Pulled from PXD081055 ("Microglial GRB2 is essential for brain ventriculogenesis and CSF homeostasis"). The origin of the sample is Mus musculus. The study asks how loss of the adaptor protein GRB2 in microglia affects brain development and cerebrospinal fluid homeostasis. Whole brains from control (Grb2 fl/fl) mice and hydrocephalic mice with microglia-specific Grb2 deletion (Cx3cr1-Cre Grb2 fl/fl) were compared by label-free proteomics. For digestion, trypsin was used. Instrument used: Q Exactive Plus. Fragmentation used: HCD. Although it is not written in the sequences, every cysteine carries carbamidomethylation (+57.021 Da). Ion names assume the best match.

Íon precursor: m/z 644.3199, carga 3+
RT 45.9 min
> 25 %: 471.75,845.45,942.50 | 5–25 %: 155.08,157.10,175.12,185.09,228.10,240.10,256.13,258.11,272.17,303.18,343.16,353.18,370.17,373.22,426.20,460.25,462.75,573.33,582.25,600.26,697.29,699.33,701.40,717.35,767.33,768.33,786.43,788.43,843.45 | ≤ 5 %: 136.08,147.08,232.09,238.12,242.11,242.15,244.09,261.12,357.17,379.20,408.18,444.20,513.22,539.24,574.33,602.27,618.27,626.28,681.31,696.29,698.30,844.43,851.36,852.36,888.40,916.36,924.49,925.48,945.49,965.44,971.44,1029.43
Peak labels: 175.12 is y_1 +R, 272.17 is y_2 +P, 373.22 is y_3 +T, 460.25 is y_4 +S, 573.33 is y_5 +L, 701.40 is y_6 +Q, 788.43 is y_7 +S, 845.45 is y_8 +G, 942.50 is y_9 +P, 471.75 is y_9++, 185.09 is b_2 +SP, 256.13 is b_3 +A, 343.16 is b_4 +S, 444.20 is b_5 +T, 618.27 is b_7 +SS, 717.35 is b_8 +V, 888.40 is b_10 +NG, 924.49 is y_9-H2O, 462.75 is y_9-H2O++, 238.12 is b_3-H2O, 426.20 is b_5-H2O, 600.26 is b_7-H2O, 699.33 is b_8-H2O, 971.44 is b_11-H2O, 157.10 is a_2, 155.08 is int(PG), 242.11 is int(PGS), 242.15 is int(QL), 357.17 is int(PAST), 370.17 is int(NGTP), 925.48 is y_9-H2O isotope
Likeliest peptide: SPASTSSVNGTPGSQLSTPR
How sure: high
Modified residues: none
Monoisotopic mass: 1929.9392 Da
Bonds covered: 16 of 19
Taxon: Mus musculus
Observed mass: 1929.938 Da
Stretches of unproven order: S1-P2, N9-G10